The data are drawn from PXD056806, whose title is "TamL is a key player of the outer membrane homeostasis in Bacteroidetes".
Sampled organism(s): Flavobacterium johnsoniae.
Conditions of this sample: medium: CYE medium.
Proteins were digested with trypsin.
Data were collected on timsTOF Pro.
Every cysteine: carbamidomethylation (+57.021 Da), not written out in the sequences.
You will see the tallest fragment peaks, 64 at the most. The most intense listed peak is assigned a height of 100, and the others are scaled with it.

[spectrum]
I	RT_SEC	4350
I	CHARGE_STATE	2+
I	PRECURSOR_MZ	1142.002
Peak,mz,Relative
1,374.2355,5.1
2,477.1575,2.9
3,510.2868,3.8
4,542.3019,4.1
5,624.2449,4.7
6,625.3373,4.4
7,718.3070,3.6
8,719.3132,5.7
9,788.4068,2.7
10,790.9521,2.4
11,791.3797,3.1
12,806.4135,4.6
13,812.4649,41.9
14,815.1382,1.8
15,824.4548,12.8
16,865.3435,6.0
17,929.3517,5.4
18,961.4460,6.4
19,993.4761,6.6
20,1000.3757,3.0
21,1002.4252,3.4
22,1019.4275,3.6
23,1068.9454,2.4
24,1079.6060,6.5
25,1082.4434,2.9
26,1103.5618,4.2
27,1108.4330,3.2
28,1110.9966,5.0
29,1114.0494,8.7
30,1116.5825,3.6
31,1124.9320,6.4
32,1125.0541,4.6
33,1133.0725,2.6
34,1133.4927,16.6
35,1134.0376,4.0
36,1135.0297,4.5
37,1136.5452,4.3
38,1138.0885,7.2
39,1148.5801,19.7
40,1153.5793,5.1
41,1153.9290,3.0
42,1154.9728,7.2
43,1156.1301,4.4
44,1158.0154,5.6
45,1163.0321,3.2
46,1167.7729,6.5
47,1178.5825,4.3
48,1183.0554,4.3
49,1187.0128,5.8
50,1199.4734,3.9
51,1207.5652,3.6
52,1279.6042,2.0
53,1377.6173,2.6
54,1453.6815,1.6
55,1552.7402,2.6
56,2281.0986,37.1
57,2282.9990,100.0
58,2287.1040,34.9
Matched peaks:
2282.9990 parent
1133.4927 parent-17^2
824.4548 y(7)
865.3435 b(8)-64
929.3517 b(8)
624.2449 b(5)
1199.4734 b(11)
510.2868 y(4)
1000.3757 b(9)
Candidates, best first:
1) YAEEMSM(+15.99)AAAQMESLNSLYK | 80%
2) YAEEM(+15.99)SMAAAQMESLNSLYK | 10%
Too few site-determining ions to place the modification firmly.
Protein: GldL (gldL, Q5EGM4)
Residues: 144-163
Measured neutral mass: 2281.989 Da